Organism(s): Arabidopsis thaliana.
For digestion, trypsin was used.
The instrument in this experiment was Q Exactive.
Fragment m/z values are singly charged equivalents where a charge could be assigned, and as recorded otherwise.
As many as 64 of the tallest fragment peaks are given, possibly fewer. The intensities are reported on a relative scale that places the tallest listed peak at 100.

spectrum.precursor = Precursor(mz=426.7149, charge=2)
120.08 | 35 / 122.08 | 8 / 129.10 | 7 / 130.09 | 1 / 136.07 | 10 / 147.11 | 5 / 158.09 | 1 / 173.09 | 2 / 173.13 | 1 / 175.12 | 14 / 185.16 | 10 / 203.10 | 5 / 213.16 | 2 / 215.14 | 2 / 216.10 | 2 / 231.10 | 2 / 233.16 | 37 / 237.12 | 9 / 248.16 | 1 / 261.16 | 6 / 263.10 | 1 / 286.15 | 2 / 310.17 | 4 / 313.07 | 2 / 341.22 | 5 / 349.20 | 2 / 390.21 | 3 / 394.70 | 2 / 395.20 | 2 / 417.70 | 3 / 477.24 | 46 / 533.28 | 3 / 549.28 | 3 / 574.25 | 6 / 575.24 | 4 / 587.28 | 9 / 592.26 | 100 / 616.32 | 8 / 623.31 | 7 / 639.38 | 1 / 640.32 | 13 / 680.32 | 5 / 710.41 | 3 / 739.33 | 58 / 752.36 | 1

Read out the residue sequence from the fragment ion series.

Precursor record: m/z 426.7149 | charge 2+ | neutral mass 851.415 Da.

y ladder (C-terminus first), start = water + proton (19.018):
y1 175.12: +156.10 = R
y3 390.21: +215.09 = a gap (could be N + T, or Q + S, in either order)
y4 477.24: +87.03 = S
y5 592.26: +115.02 = D
y6 739.33: +147.07 = F
Subtracting the last y ion from MH+: 113.09 = L/I

From these steps alone: LFDS<gap 215.09>R. I and L are not distinguished.

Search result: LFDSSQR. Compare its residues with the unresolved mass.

SQ accounts for the 215.09 gap (calc. 215.091).
Total: 851.414 Da calculated, 851.415 Da from the precursor.

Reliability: 0.99
Ion assignments:
immonium F: 120.08
y1-NH3: 158.09
y1: 175.12
internal SQ: 216.10
a2: 233.16
b2: 261.16
internal FD: 263.10
y2-NH3: 286.15
y3: 390.21
y4: 477.24
y5-H2O: 574.25
y5-NH3: 575.24
y5: 592.26
y6: 739.33